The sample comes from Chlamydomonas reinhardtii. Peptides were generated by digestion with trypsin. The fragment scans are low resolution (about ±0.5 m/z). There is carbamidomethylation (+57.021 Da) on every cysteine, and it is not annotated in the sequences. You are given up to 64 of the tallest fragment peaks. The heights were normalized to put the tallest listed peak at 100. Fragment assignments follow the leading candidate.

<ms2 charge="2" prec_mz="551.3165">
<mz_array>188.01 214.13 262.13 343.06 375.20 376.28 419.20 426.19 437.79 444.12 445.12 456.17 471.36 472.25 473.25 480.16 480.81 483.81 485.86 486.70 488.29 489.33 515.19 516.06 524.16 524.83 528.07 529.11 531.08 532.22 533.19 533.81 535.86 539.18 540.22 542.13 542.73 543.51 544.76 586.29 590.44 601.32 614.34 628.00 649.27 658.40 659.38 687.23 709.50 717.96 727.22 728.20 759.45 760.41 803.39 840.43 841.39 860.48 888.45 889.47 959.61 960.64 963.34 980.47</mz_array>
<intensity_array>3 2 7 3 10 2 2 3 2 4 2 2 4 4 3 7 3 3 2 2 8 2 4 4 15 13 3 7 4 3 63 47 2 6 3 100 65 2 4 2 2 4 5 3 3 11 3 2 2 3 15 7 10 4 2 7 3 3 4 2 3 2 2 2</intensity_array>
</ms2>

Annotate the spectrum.
542.13 parent-H2O++
727.22 b8
658.40 y6
759.45 y7
375.20 y3
488.29 y4
262.13 y2
728.20 b8 M+1
840.43 b9
614.34 b7
760.41 y7 M+1
601.32 y5
888.45 y8
444.12 b5
959.61 y9
659.38 y6 M+1
426.19 b5-H2O
343.06 b4
841.39 b9 M+1
960.64 y9 M+1
376.28 y3 M+1
489.33 y4 M+1
889.47 y8 M+1
586.29 a7
214.13 b3

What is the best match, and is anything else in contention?
#1 AAAETGLILSR - confident

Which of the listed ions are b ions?
b3, b4, b5, b7, b8 and b9.

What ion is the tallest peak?
m/z 542.13 is parent-H2O++: the whole peptide after loss of water.

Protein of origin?
Uncharacterized protein (CHLRE_16g675188v5, A0A2K3CVT3), residues 209 to 219.

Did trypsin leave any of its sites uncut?
None present.